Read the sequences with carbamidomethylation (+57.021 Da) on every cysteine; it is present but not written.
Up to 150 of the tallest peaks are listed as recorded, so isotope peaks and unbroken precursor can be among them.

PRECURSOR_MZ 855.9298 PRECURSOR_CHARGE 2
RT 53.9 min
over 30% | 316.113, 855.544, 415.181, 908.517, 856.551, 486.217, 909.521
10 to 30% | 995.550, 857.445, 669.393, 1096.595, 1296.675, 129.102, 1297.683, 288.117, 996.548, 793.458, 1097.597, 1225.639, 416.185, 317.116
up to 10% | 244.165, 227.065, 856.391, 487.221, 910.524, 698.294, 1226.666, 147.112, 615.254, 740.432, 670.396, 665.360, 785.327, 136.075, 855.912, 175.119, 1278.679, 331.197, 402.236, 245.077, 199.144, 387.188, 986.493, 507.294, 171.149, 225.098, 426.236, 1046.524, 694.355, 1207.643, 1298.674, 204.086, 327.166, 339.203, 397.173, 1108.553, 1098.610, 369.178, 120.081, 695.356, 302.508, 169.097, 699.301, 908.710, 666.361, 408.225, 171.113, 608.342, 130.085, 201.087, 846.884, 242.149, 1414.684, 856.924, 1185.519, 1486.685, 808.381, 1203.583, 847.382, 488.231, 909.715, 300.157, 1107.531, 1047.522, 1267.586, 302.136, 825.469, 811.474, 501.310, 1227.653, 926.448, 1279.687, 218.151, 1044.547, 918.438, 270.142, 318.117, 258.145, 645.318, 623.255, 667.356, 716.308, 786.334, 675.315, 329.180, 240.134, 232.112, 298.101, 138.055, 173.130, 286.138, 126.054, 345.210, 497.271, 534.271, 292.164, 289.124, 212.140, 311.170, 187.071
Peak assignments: 129.102 (y1-H2O), 130.085 (y1-NH3), 147.112 (y1), 169.097 (int(PA)), 171.113 (int(AV)), 187.071 (int(DA)), 201.087 (int(AE)), 227.065 (b2-H2O), 240.134 (int(PAA)), 242.149 (int(AVA)), 244.165 (y2), 245.077 (b2), 258.145 (int(VAS)), 286.138 (int(DAV)), 288.117 (a3), 289.124 (a3 M+1), 298.101 (b3-H2O), 300.157 (int(VAE)), 302.136 (int(AET)), 311.170 (int(AAPA)), 316.113 (b3), 317.116 (b3 M+1), 318.117 (b3 M+2), 327.166 (int(SPAA)), 329.180 (int(AVAS)), 331.197 (y3), 339.203 (int(APAV)), 387.188 (a4), 397.173 (b4-H2O), 402.236 (y4), 408.225 (int(PAAPA)), 415.181 (b4), 416.185 (b4 M+1), 426.236 (int(PAVAS)), 486.217 (b5), 487.221 (b5 M+1), 507.294 (int(PAAPAV)), 615.254 (b6), 669.393 (y7), 670.396 (y7 M+1), 698.294 (b7-H2O), 699.301 (b7-H2O M+1), 716.308 (b7), 740.432 (y8), 785.327 (b8-H2O), 786.334 (b8-H2O M+1), 793.458 (y9-H2O), 811.474 (y9), 908.517 (y10), 909.521 (y10 M+1), 910.524 (y10 M+2), 995.550 (y11), 996.548 (y11 M+1), 1096.595 (y12), 1097.597 (y12 M+1), 1207.643 (y13-H2O), 1225.639 (y13), 1278.679 (y14-H2O), 1279.687 (y14-H2O M+1), 1296.675 (y14), 1297.683 (y14 M+1)
Suggested sequence: (+42.01)-SDAVAETSPAAPAVASPK
How sure: 99%
Precursor error: -1.3 ppm
Share of listed intensity explained: 68%
Neutral mass: 1709.845 Da
Stretches of unproven order: S1-D2, P12-V14

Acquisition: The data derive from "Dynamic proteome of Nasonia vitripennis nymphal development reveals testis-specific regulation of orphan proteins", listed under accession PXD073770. The sample was sourced from Nasonia vitripennis. The peptides come from proteins digested with trypsin. Recorded on Q Exactive HF.